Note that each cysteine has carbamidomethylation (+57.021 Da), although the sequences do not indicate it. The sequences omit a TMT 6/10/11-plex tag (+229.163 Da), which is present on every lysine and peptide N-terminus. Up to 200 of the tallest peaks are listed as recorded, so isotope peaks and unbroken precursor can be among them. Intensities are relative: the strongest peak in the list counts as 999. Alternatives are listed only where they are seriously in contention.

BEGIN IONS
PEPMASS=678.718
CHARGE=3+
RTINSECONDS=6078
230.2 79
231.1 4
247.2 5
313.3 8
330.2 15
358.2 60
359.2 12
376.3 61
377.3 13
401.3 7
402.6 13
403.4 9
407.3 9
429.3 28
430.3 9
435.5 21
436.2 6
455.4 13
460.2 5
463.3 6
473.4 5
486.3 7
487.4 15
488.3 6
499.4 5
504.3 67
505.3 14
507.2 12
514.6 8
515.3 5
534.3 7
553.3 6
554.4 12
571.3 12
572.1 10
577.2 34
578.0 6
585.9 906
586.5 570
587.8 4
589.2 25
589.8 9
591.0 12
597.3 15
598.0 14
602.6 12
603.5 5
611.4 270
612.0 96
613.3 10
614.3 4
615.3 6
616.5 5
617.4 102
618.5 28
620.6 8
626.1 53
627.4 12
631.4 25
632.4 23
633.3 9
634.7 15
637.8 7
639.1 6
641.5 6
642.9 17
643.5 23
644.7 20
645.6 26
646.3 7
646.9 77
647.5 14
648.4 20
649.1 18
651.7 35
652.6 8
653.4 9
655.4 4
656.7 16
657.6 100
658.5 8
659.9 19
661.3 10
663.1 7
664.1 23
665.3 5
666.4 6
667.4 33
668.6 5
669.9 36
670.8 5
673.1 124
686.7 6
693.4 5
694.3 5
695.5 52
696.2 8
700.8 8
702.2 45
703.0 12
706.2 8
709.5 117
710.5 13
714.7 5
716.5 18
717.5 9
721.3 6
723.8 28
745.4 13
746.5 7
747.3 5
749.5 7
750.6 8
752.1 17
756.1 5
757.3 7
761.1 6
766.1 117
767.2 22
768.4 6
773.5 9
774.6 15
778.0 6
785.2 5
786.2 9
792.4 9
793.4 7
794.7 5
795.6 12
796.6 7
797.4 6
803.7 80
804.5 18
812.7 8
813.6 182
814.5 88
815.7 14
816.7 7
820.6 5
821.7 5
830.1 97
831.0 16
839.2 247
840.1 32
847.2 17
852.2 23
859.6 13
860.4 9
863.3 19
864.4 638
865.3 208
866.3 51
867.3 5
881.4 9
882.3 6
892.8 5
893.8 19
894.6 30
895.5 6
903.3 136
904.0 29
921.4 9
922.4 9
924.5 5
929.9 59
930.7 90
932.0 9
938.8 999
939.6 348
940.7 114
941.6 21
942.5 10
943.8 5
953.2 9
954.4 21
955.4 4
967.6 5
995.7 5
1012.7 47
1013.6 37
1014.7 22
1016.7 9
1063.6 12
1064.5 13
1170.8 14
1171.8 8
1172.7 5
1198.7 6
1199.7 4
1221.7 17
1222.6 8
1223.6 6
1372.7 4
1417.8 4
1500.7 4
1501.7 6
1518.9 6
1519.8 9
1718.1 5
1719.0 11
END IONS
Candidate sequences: {"QACCDKPVLQK": 0.99}
Molecular formula: C79[13C]12H155N20[15N]3O24S2
Monoisotopic mass: 2033.1370 Da
Matched intensity: 43%
Protein: Albumin (Alb, P02770)
Position in protein: 300-310
Measured neutral mass: 2033.132 Da
Specificity: one end was not made by the enzyme
What each peak is: 358.2 is b1 | 359.2 is b1 isotope | 376.3 is y1 | 377.3 is y1 isotope | 429.3 is b2 | 430.3 is b2 isotope | 504.3 is y2 | 505.3 is y2 isotope | 585.9 is y6++ | 589.2 is b3 | 611.4 is b6++ | 617.4 is y3 | 618.5 is y3 isotope | 643.5 is y7++ | 673.1 is p-H2O+++ | 709.5 is b8++ | 766.1 is b9++ | 803.7 is y9++ | 813.6 is y5 | 814.5 is y5 isotope | 830.1 is b10++ or y10-H2O++ | 839.2 is y10++ | 864.4 is b5 | 865.3 is b5 isotope

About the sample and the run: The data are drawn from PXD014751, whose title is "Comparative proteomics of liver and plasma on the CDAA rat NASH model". Taxonomy: Rattus norvegicus. Sample conditions: strain: Han Wistar (RjHan:WI); time: 12 weeks on diet; diet: CDAA and CSAA animals mixed in one TMT plex. For digestion, trypsin was used. Recorded with CID fragmentation (instrument: Orbitrap Fusion Lumos). The fragment scans are low resolution (about ±0.5 m/z).